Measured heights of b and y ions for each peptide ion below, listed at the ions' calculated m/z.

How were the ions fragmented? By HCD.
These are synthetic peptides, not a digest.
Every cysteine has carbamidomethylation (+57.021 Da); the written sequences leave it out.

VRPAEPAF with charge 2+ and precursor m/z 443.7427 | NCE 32
166.086,36 [y_1+]|237.123,3 [y_2+]|
256.177,9 [b_2+]|277.158,7 [b_5++]|
325.685,7 [b_6++]|334.176,10 [y_3+]|
361.203,1 [b_7++]|424.267,8 [b_4+]|
553.309,100 [b_5+]|650.362,3 [b_6+]|
721.399,33 [b_7+]

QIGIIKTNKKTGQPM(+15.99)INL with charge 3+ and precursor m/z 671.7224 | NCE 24
132.102,50 [y_1+]|242.150,30 [b_2+]|
246.145,60 [y_2+]|299.171,10 [b_3+]|
603.317,40 [y_5+]|705.925,20 [b_13++]|
801.456,20 [y_14++]|827.969,40 [b_15++]|
884.511,30 [b_16++]|886.509,100 [y_16++]|
941.533,30 [b_17++]|943.051,20 [y_17++]

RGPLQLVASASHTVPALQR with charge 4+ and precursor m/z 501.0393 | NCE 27
175.119,8 [y_1+]|212.637,3 [b_4++]|
214.130,3 [b_2+]|276.666,16 [b_5++]|
292.679,16 [y_5++]|311.183,3 [b_3+]|
333.208,17 [b_6++]|382.742,4 [b_7++]|
418.261,3 [b_8++]|424.267,26 [b_4+]|
440.246,5 [b_13+++]|461.267,8 [y_8++]|
504.783,8 [y_9++]|540.301,9 [y_10++]|
552.325,54 [b_5+]|583.817,28 [y_11++]|
584.352,42 [y_5+]|609.341,3 [b_12++]|
619.336,100 [y_12++]|659.865,14 [b_13++]|
665.409,49 [b_6+]|668.870,50 [y_13++]|
683.420,7 [y_6+]|709.399,4 [b_14++]|
725.412,33 [y_14++]|764.478,6 [b_7+]|
784.468,9 [y_7+]|921.526,4 [y_8+]

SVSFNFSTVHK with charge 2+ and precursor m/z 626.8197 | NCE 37
147.113,26 [y_1+]|187.108,86 [b_2+]|
274.140,27 [b_3+]|284.172,100 [y_2+]|
383.240,24 [y_3+]|416.719,3 [y_7++]|
484.288,22 [y_4+]|490.253,4 [y_8++]|
571.320,40 [y_5+]|718.388,35 [y_6+]|
832.431,54 [y_7+]|979.500,17 [y_8+]|
1066.532,53 [y_9+]

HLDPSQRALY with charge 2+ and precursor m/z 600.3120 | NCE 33
182.081,1 [y_1+]|251.150,35 [b_2+]|
366.177,18 [b_3+]|417.714,3 [b_7++]|
453.233,3 [b_8++]|509.775,6 [b_9++]|
737.394,2 [y_6+]|834.447,100 [y_7+]|
949.474,38 [y_8+]|1062.558,16 [y_9+]

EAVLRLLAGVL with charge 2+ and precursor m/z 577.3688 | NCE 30
132.102,35 [y_1+]|201.087,15 [b_2+]|
231.170,11 [y_2+]|288.192,6 [y_3+]|
359.229,8 [y_4+]|462.287,10 [b_9++]|
569.341,9 [b_5+]|682.425,8 [b_6+]|
741.498,7 [y_7+]|795.509,36 [b_7+]|
854.582,18 [y_8+]|866.546,37 [b_8+]|
923.567,100 [b_9+]|953.651,13 [y_9+]|
1022.636,45 [b_10+]

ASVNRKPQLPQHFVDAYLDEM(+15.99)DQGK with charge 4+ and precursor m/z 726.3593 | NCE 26
147.113,9 [y_1+]|204.134,9 [y_2+]|
332.193,7 [y_3+]|419.666,4 [y_7++]|
447.220,11 [y_4+]|452.921,25 [b_12+++]|
476.208,18 [y_8++]|497.793,4 [b_9++]|
501.944,51 [b_13+++]|534.967,25 [b_14+++]|
573.309,86 [b_15+++]|594.255,16 [y_5+]|
596.988,100 [b_16+++]|610.349,19 [b_11++]|
651.343,19 [b_17+++]|656.384,4 [b_6+]|
678.878,53 [b_12++]|689.037,5 [b_18+++]|
717.333,11 [y_18+++]|723.298,23 [y_6+]|
727.380,19 [b_19+++]|752.413,18 [b_13++]|
770.394,9 [b_20+++]|801.947,11 [b_14++]|
819.406,4 [b_21+++]|838.325,75 [y_7+]|
859.460,16 [b_15++]|881.495,5 [b_8+]|
882.431,4 [y_22+++]|894.979,54 [b_16++]|
915.454,5 [y_23+++]|951.409,40 [y_8+]|
976.510,68 [b_17++]|1033.052,9 [b_18++]|
1090.566,5 [b_19++]|1114.472,19 [y_9+]|
1155.087,5 [b_20++]|1185.509,9 [y_10+]|
1300.536,16 [y_11+]|1399.605,7 [y_12+]

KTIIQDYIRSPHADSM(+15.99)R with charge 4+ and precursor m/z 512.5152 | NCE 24
175.119,8 [y_1+]|230.150,5 [b_2+]|
409.186,5 [y_3+]|450.219,16 [y_11+++]|
484.937,21 [b_12+++]|508.616,5 [b_13+++]|
524.213,8 [y_4+]|531.248,11 [y_13+++]|
546.958,5 [b_14+++]|568.942,21 [y_14+++]|
593.293,3 [y_10++]|595.250,18 [y_5+]|
606.637,34 [y_15+++]|640.320,100 [y_16+++]|
658.372,8 [b_11++]|674.825,5 [y_11++]|
699.404,8 [b_6+]|732.338,8 [y_12++]|
796.368,8 [y_13++]|852.910,13 [y_14++]